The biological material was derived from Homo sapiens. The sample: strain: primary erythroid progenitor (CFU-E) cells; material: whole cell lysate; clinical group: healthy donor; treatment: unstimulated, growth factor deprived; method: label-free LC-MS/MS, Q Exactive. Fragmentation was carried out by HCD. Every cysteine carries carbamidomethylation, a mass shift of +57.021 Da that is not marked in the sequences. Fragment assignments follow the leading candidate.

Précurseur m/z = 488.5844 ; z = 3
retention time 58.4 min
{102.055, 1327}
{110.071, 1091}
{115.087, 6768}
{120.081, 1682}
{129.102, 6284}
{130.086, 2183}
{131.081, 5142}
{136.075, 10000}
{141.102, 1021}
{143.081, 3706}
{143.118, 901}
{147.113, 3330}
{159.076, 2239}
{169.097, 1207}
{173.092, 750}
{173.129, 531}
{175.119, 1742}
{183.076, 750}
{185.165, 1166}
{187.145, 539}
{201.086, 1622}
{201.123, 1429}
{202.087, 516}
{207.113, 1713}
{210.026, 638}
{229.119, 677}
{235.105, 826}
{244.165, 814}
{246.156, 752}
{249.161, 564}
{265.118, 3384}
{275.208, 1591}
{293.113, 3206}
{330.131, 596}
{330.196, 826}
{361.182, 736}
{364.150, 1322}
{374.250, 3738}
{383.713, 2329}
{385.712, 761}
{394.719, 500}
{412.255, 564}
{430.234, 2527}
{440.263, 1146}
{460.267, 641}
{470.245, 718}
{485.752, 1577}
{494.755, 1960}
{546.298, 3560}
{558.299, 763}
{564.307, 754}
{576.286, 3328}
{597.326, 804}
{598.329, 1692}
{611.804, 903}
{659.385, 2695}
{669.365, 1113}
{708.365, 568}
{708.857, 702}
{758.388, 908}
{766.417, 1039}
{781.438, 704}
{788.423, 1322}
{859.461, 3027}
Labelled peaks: 136.075 imm Y; 129.102 y1-H2O; 374.250 y3; 546.298 y5; 147.113 y1; 576.286 y10++; 859.461 y8; 659.385 y6; 430.234 y8++; 130.086 y1-NH3; 494.755 y9++; 485.752 y9-H2O++; 102.055 imm E; 364.150 AYE internal; 788.423 y7; 611.804 y11++; 143.118 a1; 330.196 y6++; 385.712 y7-H2O++; 330.131 EAE internal; 394.719 y7++
Best hit: [Acetyl]-KAAYEAELGDARK
ID confidence: 85%
Alternative assignments: other 15%
Intensity explained: 46%
Backbone bonds with an ion: 9 of 12
Measured neutral mass: 1462.731 Da
Stretches of unproven order: K1-A2, G9-D10, A11-R12